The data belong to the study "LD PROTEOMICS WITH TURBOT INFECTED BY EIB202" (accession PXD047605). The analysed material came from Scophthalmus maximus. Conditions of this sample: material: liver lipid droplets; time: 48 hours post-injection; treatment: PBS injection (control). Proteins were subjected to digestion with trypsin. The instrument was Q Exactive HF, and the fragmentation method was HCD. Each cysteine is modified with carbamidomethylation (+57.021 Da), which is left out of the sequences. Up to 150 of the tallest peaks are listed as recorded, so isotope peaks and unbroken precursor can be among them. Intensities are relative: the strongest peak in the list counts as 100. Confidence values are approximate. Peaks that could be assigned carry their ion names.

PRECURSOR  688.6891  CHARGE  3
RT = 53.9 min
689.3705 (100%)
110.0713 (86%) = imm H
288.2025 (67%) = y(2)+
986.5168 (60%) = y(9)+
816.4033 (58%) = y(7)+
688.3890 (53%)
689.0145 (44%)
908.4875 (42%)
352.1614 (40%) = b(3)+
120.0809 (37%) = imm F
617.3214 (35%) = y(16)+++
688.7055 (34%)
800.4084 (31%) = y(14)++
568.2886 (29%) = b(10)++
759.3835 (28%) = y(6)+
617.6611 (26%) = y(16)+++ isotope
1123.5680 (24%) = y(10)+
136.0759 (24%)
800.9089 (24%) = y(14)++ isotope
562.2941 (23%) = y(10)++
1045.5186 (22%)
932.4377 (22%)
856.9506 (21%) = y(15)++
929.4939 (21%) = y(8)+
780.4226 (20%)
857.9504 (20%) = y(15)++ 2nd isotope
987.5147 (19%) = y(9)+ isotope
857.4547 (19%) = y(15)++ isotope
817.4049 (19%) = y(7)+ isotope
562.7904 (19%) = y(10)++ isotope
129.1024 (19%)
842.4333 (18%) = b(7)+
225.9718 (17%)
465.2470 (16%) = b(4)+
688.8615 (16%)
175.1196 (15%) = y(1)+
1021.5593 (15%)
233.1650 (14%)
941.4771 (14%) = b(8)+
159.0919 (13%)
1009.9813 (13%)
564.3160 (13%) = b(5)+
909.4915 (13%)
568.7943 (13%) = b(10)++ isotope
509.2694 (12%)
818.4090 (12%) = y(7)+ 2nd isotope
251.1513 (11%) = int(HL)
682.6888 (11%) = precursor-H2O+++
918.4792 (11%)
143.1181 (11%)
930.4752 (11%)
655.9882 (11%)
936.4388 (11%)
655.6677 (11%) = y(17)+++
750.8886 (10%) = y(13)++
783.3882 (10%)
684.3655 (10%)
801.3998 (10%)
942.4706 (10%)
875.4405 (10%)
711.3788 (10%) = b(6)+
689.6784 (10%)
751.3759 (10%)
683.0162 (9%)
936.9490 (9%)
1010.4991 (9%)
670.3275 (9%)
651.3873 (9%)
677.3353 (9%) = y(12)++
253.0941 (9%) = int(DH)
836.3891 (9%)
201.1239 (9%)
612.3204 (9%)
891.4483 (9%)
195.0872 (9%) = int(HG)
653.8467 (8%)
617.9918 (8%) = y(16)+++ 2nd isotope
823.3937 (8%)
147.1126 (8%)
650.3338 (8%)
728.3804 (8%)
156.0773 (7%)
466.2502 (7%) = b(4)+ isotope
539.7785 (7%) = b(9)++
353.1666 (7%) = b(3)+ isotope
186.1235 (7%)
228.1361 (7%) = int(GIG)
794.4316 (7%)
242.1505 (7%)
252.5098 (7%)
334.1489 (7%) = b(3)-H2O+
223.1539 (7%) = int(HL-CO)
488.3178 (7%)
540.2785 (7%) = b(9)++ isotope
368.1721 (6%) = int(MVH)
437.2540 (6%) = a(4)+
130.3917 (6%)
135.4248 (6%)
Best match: VDHLVFMVHGIGPVCDLR (confidence 0.99)
Mods: only the fixed ones
Molecular formula: C92H146N26O24S2
Theoretical neutral mass: 2063.0445 Da
Matched intensity: 55%
Neutral mass: 2063.045 Da
Residues whose order the peaks leave open: P13-D16